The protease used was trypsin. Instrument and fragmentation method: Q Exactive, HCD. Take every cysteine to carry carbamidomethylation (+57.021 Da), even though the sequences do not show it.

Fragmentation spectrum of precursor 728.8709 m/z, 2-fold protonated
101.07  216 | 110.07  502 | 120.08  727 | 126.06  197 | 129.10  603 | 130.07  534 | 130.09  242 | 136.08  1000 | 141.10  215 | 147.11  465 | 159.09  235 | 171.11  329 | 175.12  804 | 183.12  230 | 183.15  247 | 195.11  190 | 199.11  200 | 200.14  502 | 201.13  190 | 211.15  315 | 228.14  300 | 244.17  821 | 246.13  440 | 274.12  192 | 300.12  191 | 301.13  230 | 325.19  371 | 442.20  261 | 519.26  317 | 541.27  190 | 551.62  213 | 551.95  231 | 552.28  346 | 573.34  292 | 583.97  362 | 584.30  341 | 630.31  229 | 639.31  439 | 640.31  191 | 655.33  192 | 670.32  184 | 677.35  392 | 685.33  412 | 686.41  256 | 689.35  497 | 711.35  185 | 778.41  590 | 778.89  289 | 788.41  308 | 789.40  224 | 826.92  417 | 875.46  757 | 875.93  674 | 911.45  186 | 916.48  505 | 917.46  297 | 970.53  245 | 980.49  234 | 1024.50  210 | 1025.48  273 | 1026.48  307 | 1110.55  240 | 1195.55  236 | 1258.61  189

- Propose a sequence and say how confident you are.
  PTENVQVHFTER
Confidence: 99%

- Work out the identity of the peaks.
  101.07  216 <immonium Q> | 110.07  502 <immonium H> | 120.08  727 <immonium F> | 126.06  197 <none> | 129.10  603 <none> | 130.07  534 <none> | 130.09  242 <none> | 136.08  1000 <none> | 141.10  215 <none> | 147.11  465 <none> | 159.09  235 <none> | 171.11  329 <a(2)> | 175.12  804 <y(1)> | 183.12  230 <none> | 183.15  247 <none> | 195.11  190 <none> | 199.11  200 <b(2)> | 200.14  502 <none> | 201.13  190 <none> | 211.15  315 <none> | 228.14  300 <none> | 244.17  821 <none> | 246.13  440 <none> | 274.12  192 <none> | 300.12  191 <none> | 301.13  230 <none> | 325.19  371 <none> | 442.20  261 <b(4)> | 519.26  317 <none> | 541.27  190 <b(5)> | 551.62  213 <none> | 551.95  231 <none> | 552.28  346 <y(4)> | 573.34  292 <none> | 583.97  362 <none> | 584.30  341 <none> | 630.31  229 <none> | 639.31  439 <none> | 640.31  191 <none> | 655.33  192 <none> | 670.32  184 <none> | 677.35  392 <none> | 685.33  412 <none> | 686.41  256 <none> | 689.35  497 <y(5)> | 711.35  185 <none> | 778.41  590 <none> | 778.89  289 <none> | 788.41  308 <y(6)> | 789.40  224 <none> | 826.92  417 <none> | 875.46  757 <none> | 875.93  674 <none> | 911.45  186 <none> | 916.48  505 <y(7)> | 917.46  297 <none> | 970.53  245 <none> | 980.49  234 <none> | 1024.50  210 <none> | 1025.48  273 <none> | 1026.48  307 <none> | 1110.55  240 <none> | 1195.55  236 <none> | 1258.61  189 <none>

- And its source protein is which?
  Calcyclin-binding protein (CACYBP, Q9HB71), residues 100 to 111.